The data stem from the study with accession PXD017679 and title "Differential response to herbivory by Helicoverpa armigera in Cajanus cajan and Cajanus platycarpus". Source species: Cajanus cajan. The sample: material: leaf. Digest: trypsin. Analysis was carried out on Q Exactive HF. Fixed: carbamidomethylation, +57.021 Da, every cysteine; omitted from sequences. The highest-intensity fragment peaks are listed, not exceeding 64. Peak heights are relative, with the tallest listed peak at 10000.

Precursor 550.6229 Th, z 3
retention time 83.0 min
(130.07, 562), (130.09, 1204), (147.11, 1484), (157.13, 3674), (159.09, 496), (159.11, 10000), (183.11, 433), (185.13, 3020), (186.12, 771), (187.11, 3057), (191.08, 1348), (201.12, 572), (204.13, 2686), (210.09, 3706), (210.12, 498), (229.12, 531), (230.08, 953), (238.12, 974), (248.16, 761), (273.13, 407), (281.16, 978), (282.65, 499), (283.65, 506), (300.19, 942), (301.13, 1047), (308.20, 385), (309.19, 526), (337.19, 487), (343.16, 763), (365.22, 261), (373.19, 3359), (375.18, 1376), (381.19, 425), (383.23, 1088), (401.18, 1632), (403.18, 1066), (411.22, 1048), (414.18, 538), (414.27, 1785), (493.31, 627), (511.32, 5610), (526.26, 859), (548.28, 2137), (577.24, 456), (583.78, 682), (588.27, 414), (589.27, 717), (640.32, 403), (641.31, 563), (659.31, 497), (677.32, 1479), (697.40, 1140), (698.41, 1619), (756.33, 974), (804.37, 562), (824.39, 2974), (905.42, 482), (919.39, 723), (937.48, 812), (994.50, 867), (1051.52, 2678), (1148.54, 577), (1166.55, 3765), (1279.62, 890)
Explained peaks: 147.11 -> y1, 248.16 -> y2, 411.22 -> y3, 548.28 -> y4, 677.32 -> y5, 824.39 -> y6, 937.48 -> y7, 994.50 -> y8, 1051.52 -> y9, 526.26 -> y9²⁺, 1166.55 -> y10, 583.78 -> y10²⁺, 1279.62 -> y11, 640.32 -> y11²⁺, 187.11 -> b2, 300.19 -> b3, 130.09 -> y1-NH3, 659.31 -> y5-H2O, 1148.54 -> y10-H2O, 159.11 -> a2, 157.13 -> internal IA-CO, 185.13 -> internal IA, 201.12 -> internal LD-CO, 229.12 -> internal LD, 230.08 -> internal DGG, 273.13 -> internal HY-CO, 301.13 -> internal HY, 343.16 -> internal LDGG, 414.18 -> internal FEH, 577.24 -> internal FEHY
Candidate: SVIALDGGLFEHYTK
Match probability: 99%
Other candidates: none in contention
Modified residues: none
Formula: C76H116N18O23
Calculated monoisotopic mass: 1648.8461 Da
Explained intensity: 56%
Bonds covered: 13 of 14
Observed mass: 1648.847 Da
Order not fixed by the main ion series: S1-V2